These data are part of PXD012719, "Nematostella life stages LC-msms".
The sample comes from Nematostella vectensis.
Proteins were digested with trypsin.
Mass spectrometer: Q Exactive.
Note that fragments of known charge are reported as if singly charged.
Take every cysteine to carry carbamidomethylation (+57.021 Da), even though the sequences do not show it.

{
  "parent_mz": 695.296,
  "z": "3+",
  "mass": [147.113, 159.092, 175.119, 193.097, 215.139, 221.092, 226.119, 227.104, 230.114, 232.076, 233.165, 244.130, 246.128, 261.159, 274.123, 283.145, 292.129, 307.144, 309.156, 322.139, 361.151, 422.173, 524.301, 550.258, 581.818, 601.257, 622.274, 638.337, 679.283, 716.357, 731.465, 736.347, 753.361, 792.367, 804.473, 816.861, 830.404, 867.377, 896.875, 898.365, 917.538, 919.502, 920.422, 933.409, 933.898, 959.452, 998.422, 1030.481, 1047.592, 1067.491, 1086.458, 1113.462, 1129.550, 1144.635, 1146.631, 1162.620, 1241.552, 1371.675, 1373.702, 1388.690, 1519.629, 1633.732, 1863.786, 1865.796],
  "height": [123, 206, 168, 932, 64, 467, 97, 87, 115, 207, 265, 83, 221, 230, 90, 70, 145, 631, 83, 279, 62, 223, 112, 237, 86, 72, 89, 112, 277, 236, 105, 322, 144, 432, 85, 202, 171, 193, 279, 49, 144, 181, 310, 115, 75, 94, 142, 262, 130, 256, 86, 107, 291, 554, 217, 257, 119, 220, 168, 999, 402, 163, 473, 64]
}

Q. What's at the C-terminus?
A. K (lysine).

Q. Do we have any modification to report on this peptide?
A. No reportable modification.

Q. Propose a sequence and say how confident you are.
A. GYACIYDKDMMWKDCK
Probability: 0.99

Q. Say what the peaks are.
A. [(147.113, "y1"), (159.092, "imm W"), (193.097, "a2"), (221.092, "b2"), (274.123, "b3-18"), (292.129, "b3"), (307.144, "y2"), (422.173, "y3"), (550.258, "y4"), (736.347, "y5"), (816.861, "y12^2"), (867.377, "y6"), (896.875, "y13^2"), (998.422, "y7"), (1086.458, "b9"), (1113.462, "y8"), (1241.552, "y9"), (1519.629, "y11"), (1863.786, "y14")]

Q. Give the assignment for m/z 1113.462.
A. The ion y8 gives the peak at m/z 1113.462; it corresponds to the last 8 residues (DMMWKDCK), charge 1+.